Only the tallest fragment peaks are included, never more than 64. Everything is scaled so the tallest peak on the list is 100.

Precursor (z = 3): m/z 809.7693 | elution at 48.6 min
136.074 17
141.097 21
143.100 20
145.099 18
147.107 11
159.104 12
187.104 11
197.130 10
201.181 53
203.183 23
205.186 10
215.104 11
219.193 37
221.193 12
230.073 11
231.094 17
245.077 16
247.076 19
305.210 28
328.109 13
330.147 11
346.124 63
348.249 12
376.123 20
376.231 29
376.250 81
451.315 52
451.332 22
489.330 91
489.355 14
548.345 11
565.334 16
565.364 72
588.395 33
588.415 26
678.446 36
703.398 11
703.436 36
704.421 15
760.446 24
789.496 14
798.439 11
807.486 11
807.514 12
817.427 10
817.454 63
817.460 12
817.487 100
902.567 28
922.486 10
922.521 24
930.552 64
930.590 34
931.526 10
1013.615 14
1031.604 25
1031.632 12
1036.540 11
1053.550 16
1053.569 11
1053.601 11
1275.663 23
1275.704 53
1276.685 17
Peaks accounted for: 489.330 is b2, 376.250 is b1, 565.364 is y2, 930.552 is b7, 346.124 is int. TED, 451.315 is y1, 703.436 is b4, 678.446 is y3, 588.395 is b3, 305.210 is whole tag, 1031.604 is b8, 922.521 is y5, 760.446 is b5, 1275.663 is b10, 1053.550 is y6, 348.249 is a1, 817.460 is b6, 548.345 is y2-17, 807.486 is y4, 1036.540 is y6-17
Peptide call: (+304.21)-ALVDGGITEDVMDELNK(+304.21)
Confidence in the match: 0.99
Alternatives: n/a
PTMs: an iTRAQ 8-plex tag on the N-terminus and an iTRAQ 8-plex tag on K17 | Monoisotopic mass: 2426.2824 Da | Error: +1.5 ppm | Share of listed intensity explained: 44% | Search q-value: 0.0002 | Precursor neutral mass: 2426.286 Da | Order not shown by the fragments: E9-D10

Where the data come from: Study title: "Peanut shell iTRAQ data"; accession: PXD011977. organism=Arachis hypogaea. Digestion enzyme: trypsin. Instrument: TripleTOF 5600.